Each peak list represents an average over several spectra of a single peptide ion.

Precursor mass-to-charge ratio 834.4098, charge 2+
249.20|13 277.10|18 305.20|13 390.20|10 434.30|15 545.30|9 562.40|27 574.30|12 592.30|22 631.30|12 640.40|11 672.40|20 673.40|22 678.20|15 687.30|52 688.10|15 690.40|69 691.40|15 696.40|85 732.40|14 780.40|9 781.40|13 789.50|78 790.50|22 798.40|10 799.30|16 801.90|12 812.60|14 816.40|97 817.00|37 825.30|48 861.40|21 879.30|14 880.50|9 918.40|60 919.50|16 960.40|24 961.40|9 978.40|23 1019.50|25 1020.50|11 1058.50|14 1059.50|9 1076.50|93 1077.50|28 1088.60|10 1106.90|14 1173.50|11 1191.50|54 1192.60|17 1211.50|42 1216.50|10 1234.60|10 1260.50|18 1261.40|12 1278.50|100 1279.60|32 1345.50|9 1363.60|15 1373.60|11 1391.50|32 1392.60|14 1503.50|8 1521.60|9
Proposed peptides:
1. YLLSDGTEVQQESAK 99%
Mods: none; Monoisotopic mass: 1666.8050 Da; Intensity explained: 75%; Bond coverage: 12 of 14; From protein: Valine--tRNA ligase (vas2, O75005); Protein's organism: Schizosaccharomyces pombe
Labelled peaks: 305.20 -> y3, 434.30 -> y4, 562.40 -> y5, 690.40 -> y6, 789.50 -> y7, 918.40 -> y8, 1019.50 -> y9, 1076.50 -> y10, 1191.50 -> y11, 1278.50 -> y12, 1391.50 -> y13, 696.40 -> y13^2, 277.10 -> b2, 390.20 -> b3, 592.30 -> b5, 879.30 -> b8, 978.40 -> b9, 1234.60 -> b11, 1363.60 -> b12, 1521.60 -> b14, 545.30 -> y5-NH3, 672.40 -> y6-H2O, 1058.50 -> y10-H2O, 1173.50 -> y11-H2O, 1260.50 -> y12-H2O, 1373.60 -> y13-H2O, 574.30 -> b5-H2O, 631.30 -> b6-H2O, 732.40 -> b7-H2O, 861.40 -> b8-H2O, 960.40 -> b9-H2O, 1088.60 -> b10-H2O, 1216.50 -> b11-H2O, 1345.50 -> b12-H2O, 249.20 -> a2, 825.30 -> precursor-H2O^2, 691.40 -> y6 isotope, 790.50 -> y7 isotope, 919.50 -> y8 isotope, 961.40 -> b9-H2O isotope, 1020.50 -> y9 isotope, 1059.50 -> y10-H2O isotope, 1077.50 -> y10 isotope, 1192.60 -> y11 isotope, 1261.40 -> y12-H2O isotope, 1279.60 -> y12 isotope, 1392.60 -> y13 isotope

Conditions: Material from Schizosaccharomyces pombe was analysed. The experiment used CID for fragmentation. Fragment m/z values are accurate only to about 0.5.